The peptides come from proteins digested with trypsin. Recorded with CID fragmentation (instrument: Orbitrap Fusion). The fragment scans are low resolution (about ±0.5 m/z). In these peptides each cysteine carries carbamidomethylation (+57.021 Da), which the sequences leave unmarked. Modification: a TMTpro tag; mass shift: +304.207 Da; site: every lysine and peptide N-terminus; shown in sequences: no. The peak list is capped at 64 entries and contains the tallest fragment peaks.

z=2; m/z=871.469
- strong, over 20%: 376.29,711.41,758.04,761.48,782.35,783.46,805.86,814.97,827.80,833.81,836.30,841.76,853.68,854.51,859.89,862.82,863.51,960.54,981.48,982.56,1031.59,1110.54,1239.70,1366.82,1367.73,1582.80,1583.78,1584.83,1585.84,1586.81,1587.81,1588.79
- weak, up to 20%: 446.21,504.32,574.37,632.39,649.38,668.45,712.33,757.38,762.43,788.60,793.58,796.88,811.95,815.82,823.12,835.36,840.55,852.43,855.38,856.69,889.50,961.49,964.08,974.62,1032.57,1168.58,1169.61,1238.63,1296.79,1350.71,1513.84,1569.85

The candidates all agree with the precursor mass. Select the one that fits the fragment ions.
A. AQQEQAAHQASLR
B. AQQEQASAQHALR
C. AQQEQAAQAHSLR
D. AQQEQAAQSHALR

Choice A (AQQEQAAHQASLR). Count the b and y ions that match: 19 for A, 12 for B, 15 for C and 14 for D.

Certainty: very high, 99%
Explained peaks: 376.29 -> b1, 446.21 -> y4, 504.32 -> b2, 574.37 -> y5, 632.39 -> b3, 711.41 -> y6, 712.33 -> y6 M+1, 761.48 -> b4, 762.43 -> b4 M+1, 782.35 -> y7, 853.68 -> y8, 862.82 -> p-H2O 2+, 889.50 -> b5, 960.54 -> b6, 961.49 -> b6 M+1, 981.48 -> y9, 982.56 -> y9 M+1, 1031.59 -> b7, 1032.57 -> b7 M+1, 1110.54 -> y10, 1168.58 -> b8, 1169.61 -> b8 M+1, 1238.63 -> y11, 1296.79 -> b9, 1350.71 -> b10-NH3, 1366.82 -> y12, 1367.73 -> b10